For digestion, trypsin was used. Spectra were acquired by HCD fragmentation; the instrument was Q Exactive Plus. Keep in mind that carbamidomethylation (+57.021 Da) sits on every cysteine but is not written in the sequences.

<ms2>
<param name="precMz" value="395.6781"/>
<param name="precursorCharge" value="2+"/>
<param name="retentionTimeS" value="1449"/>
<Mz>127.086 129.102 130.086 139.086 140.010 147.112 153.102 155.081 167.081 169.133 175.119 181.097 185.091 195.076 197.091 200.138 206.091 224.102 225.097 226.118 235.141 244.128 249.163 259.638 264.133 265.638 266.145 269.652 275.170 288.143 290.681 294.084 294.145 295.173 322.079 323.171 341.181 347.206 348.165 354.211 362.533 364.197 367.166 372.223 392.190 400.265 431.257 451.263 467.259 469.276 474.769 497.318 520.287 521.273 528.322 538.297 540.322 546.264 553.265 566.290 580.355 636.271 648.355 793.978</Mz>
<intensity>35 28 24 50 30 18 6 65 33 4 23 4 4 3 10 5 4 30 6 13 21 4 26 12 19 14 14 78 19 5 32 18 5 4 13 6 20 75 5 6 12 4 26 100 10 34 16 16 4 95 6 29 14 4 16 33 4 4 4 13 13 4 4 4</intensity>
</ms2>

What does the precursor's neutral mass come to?
Mass (neutral) 789.342 Da, computed as (m/z − 1.00728) × 2.

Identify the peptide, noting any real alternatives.
GPS(+79.97)PPGAK
Conf.: almost certain, 99%

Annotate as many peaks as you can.
127.086 a2; 129.102 y1-H2O; 130.086 y1-NH3; 147.112 y1; 155.081 b2; 200.138 y2-H2O; 224.102 b3-H3PO4; 226.118 int. PGA; 235.141 y5++; 269.652 y6-H3PO4++; 275.170 y3; 294.084 a3; 322.079 b3; 323.171 int. PPGA; 354.211 y4-H2O; 367.166 y7++; 372.223 y4; 469.276 y5; 538.297 y6-H3PO4; 546.264 b7-H3PO4; 636.271 y6